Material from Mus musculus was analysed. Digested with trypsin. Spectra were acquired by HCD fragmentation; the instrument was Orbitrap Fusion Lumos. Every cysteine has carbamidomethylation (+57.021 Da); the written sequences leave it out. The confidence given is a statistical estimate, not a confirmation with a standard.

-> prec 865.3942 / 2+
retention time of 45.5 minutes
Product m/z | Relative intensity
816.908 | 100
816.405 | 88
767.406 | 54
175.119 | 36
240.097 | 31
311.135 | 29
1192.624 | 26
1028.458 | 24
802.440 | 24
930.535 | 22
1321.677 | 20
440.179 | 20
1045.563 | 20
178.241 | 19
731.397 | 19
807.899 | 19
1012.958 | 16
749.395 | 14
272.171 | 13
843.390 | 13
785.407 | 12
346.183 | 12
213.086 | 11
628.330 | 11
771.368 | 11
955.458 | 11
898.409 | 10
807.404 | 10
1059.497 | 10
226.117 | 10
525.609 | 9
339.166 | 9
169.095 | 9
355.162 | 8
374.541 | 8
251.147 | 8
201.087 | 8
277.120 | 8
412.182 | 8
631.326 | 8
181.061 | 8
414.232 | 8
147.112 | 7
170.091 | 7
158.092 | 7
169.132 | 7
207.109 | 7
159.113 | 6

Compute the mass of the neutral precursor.
Computed: 1728.774 Da. Method: (m/z − 1.00728) × 2.

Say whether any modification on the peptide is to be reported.
Yes. The peptide carries the following: acetylation on the N-terminus and phosphorylation on S1.

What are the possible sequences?
[Acetyl]-S[Phospho]QAEFDKAAEEVKR
Confidence in the match: almost certain, 99%

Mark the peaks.
158.092 (y(1)-17), 175.119 (y(1)), 201.087 (int. AE), 240.097 (b(2)-98), 277.120 (int. EF), 311.135 (b(3)-98), 440.179 (b(4)-98), 731.397 (y(6)), 785.407 (y(7)-17), 802.440 (y(7)), 816.405 (prec-98^2), 816.908 (prec-98^2 13C), 930.535 (y(8)), 1045.563 (y(9)), 1192.624 (y(10)), 1321.677 (y(11))